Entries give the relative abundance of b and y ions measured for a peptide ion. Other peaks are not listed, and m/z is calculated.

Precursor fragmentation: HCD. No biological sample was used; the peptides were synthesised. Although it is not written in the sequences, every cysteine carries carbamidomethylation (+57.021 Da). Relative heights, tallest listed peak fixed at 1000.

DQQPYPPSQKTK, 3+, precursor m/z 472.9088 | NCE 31
147.113 [40] <y(1)>; 244.093 [460] <b(2)>; 248.160 [60] <y(2)>; 344.703 [70] <y(6)^2>;
372.151 [230] <b(3)>; 376.255 [30] <y(3)>; 393.229 [1000] <y(7)^2>; 469.204 [70] <b(4)>;
474.761 [60] <y(8)^2>; 504.314 [20] <y(4)>; 523.287 [140] <y(9)^2>; 591.346 [100] <y(5)>;
632.267 [50] <b(5)>; 688.399 [530] <y(6)>; 785.452 [860] <y(7)>; 948.515 [50] <y(8)>

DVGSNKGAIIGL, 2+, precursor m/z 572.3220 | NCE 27
132.102 [190] <y(1)>; 189.123 [860] <y(2)>; 215.103 [310] <b(2)>; 272.124 [50] <b(3)>;
302.207 [340] <y(3)>; 359.156 [20] <b(4)>; 365.180 [40] <b(8)^2>; 415.292 [20] <y(4)>;
421.722 [80] <b(9)^2>; 473.199 [20] <b(5)>; 478.264 [30] <b(10)^2>; 506.775 [40] <b(11)^2>;
601.294 [40] <b(6)>; 658.315 [20] <b(7)>; 671.445 [20] <y(7)>; 729.353 [320] <b(8)>;
785.488 [50] <y(8)>; 842.437 [1000] <b(9)>; 872.520 [50] <y(9)>; 929.541 [550] <y(10)>;
955.521 [370] <b(10)>; 1012.542 [110] <b(11)>

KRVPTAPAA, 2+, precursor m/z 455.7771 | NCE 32
161.092 [60] <y(2)>; 241.166 [20] <b(4)^2>; 258.145 [790] <y(3)>; 285.203 [60] <b(2)>;
291.690 [10] <b(5)^2>; 327.208 [120] <b(6)^2>; 329.182 [40] <y(4)>; 375.735 [330] <b(7)^2>;
384.272 [50] <b(3)>; 411.253 [120] <b(8)^2>; 481.325 [30] <b(4)>; 582.372 [90] <b(5)>;
653.409 [1000] <b(6)>; 750.462 [20] <b(7)>; 821.499 [40] <b(8)>

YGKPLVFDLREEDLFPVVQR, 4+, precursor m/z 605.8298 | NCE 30
175.119 [30] <y(1)>; 299.687 [600] <y(5)^2>; 303.178 [30] <y(2)>; 349.187 [60] <b(3)>;
373.221 [40] <y(6)^2>; 402.246 [240] <y(3)>; 501.314 [170] <y(4)>; 521.600 [30] <b(13)^3>;
559.324 [20] <b(5)>; 588.309 [20] <y(14)^3>; 598.367 [1000] <y(5)>; 608.317 [20] <b(15)^3>;
658.392 [50] <b(6)>; 724.383 [40] <b(12)^2>; 745.436 [30] <y(6)>; 781.896 [470] <b(13)^2>;
808.426 [20] <y(13)^2>; 838.438 [580] <b(14)^2>; 881.960 [20] <y(14)^2>; 911.972 [130] <b(15)^2>;
920.488 [30] <b(8)>